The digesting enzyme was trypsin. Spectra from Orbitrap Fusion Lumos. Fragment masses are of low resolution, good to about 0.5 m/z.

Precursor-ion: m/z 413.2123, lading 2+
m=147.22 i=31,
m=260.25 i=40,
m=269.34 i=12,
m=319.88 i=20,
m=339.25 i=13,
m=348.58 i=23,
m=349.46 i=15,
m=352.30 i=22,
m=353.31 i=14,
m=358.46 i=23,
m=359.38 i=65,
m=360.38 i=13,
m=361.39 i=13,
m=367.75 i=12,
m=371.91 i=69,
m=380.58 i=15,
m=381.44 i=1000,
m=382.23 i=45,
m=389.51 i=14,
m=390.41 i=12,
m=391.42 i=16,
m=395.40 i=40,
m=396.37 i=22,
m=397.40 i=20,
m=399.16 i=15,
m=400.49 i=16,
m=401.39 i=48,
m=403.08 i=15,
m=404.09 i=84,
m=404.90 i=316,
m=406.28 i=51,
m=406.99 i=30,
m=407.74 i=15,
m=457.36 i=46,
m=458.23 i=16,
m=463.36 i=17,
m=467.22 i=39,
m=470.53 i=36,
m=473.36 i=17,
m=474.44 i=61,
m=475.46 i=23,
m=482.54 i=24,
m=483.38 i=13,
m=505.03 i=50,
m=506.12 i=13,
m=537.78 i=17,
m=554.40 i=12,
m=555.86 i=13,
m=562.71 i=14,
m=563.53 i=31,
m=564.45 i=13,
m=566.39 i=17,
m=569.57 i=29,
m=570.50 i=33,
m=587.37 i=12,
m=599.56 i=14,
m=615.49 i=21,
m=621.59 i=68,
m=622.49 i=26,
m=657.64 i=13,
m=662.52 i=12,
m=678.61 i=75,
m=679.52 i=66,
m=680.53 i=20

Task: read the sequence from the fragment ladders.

The precursor at m/z 413.2123, charge 2+, has a neutral mass of 824.410 Da.

y ladder, starting at 19.018 for water plus a proton, read from the C-terminus:
y1 147.22: +128.20 = K/Q
y2 260.25: +113.03 = L/I
y3 359.38: +99.13 = V
y4 474.44: +115.06 = D
y5 621.59: +147.15 = F
y6 678.61: +57.02 = G
Subtracting the last y ion from MH+: 146.81 = a gap consistent with F, or M(+15.99)

Take a proton (1.007) as the start and read the b series from the N-terminus:
b ion 352.30: +351.29 = an unresolved gap
b ion 467.22: +114.92 = D
From the final b ion to the whole peptide (MH+ minus water): 340.19 = an unresolved gap

What the steps support is [146.81 Da]GFDVL(K/Q); they leave the rest open. L is written for L/I.

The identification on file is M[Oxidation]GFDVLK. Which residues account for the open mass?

Gap 146.81 -> M[Oxidation] (147.035)
Its calculated mass is 824.410 Da, and the precursor gives 824.410.

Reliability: 0.99
Annotated peaks:
147.22  y1
260.25  y2
352.30  b3
359.38  y3
360.38  y3 M+1
404.09  precursor-H2O++
457.36  y4-NH3
458.23  y4-NH3 M+1
467.22  b4
474.44  y4
475.46  y4 M+1
621.59  y5
622.49  y5 M+1
678.61  y6